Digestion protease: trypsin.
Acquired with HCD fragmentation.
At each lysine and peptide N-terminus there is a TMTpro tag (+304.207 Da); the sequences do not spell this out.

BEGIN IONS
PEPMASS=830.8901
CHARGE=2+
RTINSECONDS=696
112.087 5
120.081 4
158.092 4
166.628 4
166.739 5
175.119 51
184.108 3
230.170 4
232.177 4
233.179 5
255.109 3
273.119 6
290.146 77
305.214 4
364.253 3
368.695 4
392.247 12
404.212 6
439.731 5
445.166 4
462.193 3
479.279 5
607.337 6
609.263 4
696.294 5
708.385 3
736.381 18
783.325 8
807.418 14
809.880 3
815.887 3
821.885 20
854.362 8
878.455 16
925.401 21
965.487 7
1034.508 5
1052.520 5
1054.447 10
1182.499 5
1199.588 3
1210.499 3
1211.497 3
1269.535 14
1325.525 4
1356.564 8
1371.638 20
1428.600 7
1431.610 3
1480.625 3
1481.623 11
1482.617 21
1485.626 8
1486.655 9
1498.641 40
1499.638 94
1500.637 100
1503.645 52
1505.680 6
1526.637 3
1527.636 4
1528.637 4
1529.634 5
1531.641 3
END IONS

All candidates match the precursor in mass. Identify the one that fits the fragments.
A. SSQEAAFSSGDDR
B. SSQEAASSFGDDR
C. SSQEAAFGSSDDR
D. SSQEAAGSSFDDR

Candidate B.

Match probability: 99%
Matched peaks: 175.119 (y1), 290.146 (y2), 462.193 (y4), 609.263 (y5), 696.294 (y6), 783.325 (y7), 854.362 (y8), 925.401 (y9), 1054.447 (y10), 1182.499 (y11), 1269.535 (y12), 392.247 (b1), 479.279 (b2), 607.337 (b3), 736.381 (b4), 807.418 (b5), 878.455 (b6), 965.487 (b7), 1052.520 (b8), 1199.588 (b9), 1371.638 (b11), 1486.655 (b12), 158.092 (y1-NH3), 273.119 (y2-NH3), 445.166 (y4-NH3), 1034.508 (b8-H2O), 364.253 (a1), 708.385 (a4), 821.885 (precursor-H2O++), 112.087 (imm(R-NH3)), 120.081 (imm(F)), 305.214 (cleaved tag)